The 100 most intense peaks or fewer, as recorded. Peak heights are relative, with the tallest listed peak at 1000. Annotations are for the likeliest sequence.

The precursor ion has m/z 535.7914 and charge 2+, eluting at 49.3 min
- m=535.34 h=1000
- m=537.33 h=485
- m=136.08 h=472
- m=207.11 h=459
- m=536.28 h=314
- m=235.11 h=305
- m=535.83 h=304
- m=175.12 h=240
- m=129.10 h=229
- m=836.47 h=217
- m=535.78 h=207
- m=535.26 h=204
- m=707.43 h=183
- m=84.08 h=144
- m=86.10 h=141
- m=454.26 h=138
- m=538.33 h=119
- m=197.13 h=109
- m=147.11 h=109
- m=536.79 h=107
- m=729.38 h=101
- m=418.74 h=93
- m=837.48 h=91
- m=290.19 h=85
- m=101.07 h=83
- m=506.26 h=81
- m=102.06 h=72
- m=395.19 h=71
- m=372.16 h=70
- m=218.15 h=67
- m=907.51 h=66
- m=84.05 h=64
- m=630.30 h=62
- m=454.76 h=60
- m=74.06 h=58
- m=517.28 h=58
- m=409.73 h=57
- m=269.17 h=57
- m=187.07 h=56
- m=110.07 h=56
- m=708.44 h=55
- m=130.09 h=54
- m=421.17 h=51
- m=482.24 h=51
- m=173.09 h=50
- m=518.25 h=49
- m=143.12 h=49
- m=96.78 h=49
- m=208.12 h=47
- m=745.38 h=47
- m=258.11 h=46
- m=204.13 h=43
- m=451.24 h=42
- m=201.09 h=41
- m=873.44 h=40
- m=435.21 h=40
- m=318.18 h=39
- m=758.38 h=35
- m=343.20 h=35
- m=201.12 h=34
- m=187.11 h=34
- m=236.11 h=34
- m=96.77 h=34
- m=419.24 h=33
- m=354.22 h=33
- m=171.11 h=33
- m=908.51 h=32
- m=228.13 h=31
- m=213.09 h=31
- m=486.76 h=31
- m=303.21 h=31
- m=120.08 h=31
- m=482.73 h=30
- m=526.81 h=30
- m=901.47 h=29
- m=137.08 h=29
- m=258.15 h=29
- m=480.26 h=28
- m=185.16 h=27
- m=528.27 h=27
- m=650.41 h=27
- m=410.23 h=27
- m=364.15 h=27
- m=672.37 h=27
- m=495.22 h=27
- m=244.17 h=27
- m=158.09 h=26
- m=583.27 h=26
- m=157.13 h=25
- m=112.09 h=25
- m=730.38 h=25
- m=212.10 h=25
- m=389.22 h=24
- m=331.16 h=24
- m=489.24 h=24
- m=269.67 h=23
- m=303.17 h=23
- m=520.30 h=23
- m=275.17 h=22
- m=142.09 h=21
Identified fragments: y1+ +R (175.12), y2+ +K (303.21), y4++ +PH (269.17), y5+ +L (650.41), y6+ +G (707.43), y6++ (354.22), y7+ +E (836.47), y7++ (418.74), y8+ +A (907.51), y8++ (454.26), b2+ +YA (235.11), b3+ +E (364.15), b4+ +G (421.17), y1-NH3+ (158.09), y4-NH3+ (520.30), y7-H2O++ (409.73), a2+ (207.11), precursor++ (535.78), internal-GL-CO (143.12), internal-GL (171.11), internal-AE-CO (173.09), internal-EG (187.07), internal-AE (201.09), internal-AEG (258.11), immonium E-H2O (84.05), immonium K-NH3 (84.08), immonium L/I (86.10), immonium E (102.06), immonium H (110.07), immonium R-NH3 (112.09), immonium Y (136.08), immonium Y isotope (137.08), a2+ isotope (208.12), b2+ isotope (236.11), y4++ isotope (269.67), y7-H2O++ isotope (410.23), y7++ isotope (419.24), y8++ isotope (454.76), y6+ isotope (708.44), y7+ isotope (837.48), y8+ isotope (908.51)
Sequence: YAEGLPHKR
Probability correct: 0.99
Alternative assignments: none close
Modified residues: none; Formula: C48H75N15O13; Precursor mass error: +1.3 ppm; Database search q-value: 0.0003

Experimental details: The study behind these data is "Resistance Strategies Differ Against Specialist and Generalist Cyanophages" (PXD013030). Experimental condition: organism: Synechococcus; treatment: cyanophage infection. Proteolysis was carried out with trypsin. Fragmentation: HCD; instrument: Q Exactive.